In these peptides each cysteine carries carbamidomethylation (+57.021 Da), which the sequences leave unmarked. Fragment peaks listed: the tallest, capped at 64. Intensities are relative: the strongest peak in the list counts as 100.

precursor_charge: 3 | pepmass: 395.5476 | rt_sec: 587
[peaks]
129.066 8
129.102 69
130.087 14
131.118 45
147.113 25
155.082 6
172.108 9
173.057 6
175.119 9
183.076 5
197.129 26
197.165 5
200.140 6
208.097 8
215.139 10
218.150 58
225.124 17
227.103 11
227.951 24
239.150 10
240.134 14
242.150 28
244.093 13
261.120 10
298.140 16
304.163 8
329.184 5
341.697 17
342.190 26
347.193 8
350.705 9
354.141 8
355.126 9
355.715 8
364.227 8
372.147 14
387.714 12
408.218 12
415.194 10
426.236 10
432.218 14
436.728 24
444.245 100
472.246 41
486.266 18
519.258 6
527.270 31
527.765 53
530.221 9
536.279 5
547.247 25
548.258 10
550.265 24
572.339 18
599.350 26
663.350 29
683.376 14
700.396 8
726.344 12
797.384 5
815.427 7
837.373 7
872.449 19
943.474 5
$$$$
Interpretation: LQAGDQKPEAK (99%)
PTMs: none | Molecular formula: C50H85N15O18 | Theoretical neutral mass: 1183.6197 Da | Bond coverage: 10 of 10 | Precursor neutral mass: 1183.621 Da
Assigned peaks: 129.066 is internal AG, 129.102 is y1-H2O, 130.087 is y1-NH3, 147.113 is y1, 173.057 is internal GD, 200.140 is y2-H2O, 218.150 is y2, 225.124 is b2-NH3, 227.103 is internal PE, 242.150 is b2, 244.093 is internal DQ, 298.140 is internal PEA, 329.184 is y3-H2O, 341.697 is y6-H2O(2+), 342.190 is y6-NH3(2+), 347.193 is y3, 350.705 is y6(2+), 408.218 is y7(2+), 426.236 is y4-H2O, 436.728 is y8(2+), 444.245 is y4, 472.246 is y9(2+), 527.270 is y10-H2O(2+), 527.765 is y10-NH3(2+), 536.279 is y10(2+), 572.339 is y5, 683.376 is y6-NH3, 700.396 is y6, 815.427 is y7, 872.449 is y8

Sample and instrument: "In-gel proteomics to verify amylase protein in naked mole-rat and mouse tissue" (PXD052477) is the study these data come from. The study covers Mus musculus and Heterocephalus glaber. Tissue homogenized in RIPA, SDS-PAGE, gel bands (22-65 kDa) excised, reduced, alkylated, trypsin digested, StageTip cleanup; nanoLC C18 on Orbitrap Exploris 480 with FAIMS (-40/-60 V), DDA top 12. Recorded for this sample: extract: in-gel tryptic digest. Enzyme: trypsin. Fragment spectra were generated by HCD and measured on Orbitrap Exploris 480.